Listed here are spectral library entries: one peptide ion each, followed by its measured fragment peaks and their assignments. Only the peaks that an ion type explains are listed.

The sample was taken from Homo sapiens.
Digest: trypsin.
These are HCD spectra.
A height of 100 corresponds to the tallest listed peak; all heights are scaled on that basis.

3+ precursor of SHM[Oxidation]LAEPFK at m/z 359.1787
m=556.25;h=35 <b5>,
m=520.28;h=8 <y4>,
m=502.27;h=85 <y4-H2O>,
m=492.26;h=6 <b5-CH4SO>,
m=485.22;h=88 <b4>,
m=457.22;h=8 <a4>,
m=391.24;h=100 <y3>,
m=372.13;h=95 <b3>,
m=354.13;h=5 <b3-H2O>,
m=308.14;h=22 <b3-CH4SO>,
m=294.18;h=62 <y2>,
m=278.63;h=5 <b5^2>,
m=276.17;h=6 <y2-H2O>,
m=245.13;h=30 <internal PF>,
m=225.10;h=62 <b2>,
m=217.13;h=58 <internal PF-CO>,
m=196.12;h=8 <y3^2>,
m=186.57;h=5 <b3^2>,
m=147.11;h=47 <y1>,
m=130.09;h=24 <y1-NH3>,
m=129.10;h=41 <y1-H2O>,
m=120.08;h=23 <Imm-F>,
m=110.07;h=5 <Imm-H>
Confidence: 99%

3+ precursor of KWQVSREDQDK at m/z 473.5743
m=976.47;h=17 <y8>,
m=877.40;h=8 <y7>,
m=645.81;h=100 <y10^2>,
m=637.30;h=20 <y10-NH3^2>,
m=636.80;h=16 <b10^2>,
m=634.27;h=3 <y5>,
m=628.29;h=14 <b10-NH3^2>,
m=616.26;h=2 <y5-H2O>,
m=570.77;h=2 <b9-NH3^2>,
m=552.77;h=43 <y9^2>,
m=544.26;h=10 <y9-NH3^2>,
m=543.76;h=9 <y9-H2O^2>,
m=515.26;h=12 <b8^2>,
m=506.74;h=7 <b8-NH3^2>,
m=505.22;h=3 <y4>,
m=488.74;h=9 <y8^2>,
m=467.90;h=65 <parent-NH3^3>,
m=467.57;h=3 <parent-H2O^3>,
m=390.20;h=8 <y3>,
m=373.17;h=7 <y3-NH3>,
m=372.19;h=6 <y3-H2O>,
m=315.18;h=2 <b2>,
m=315.14;h=10 <internal WQ>,
m=298.15;h=10 <b2-NH3>,
m=262.14;h=7 <y2>,
m=244.13;h=2 <y2-H2O>
Confidence: 99%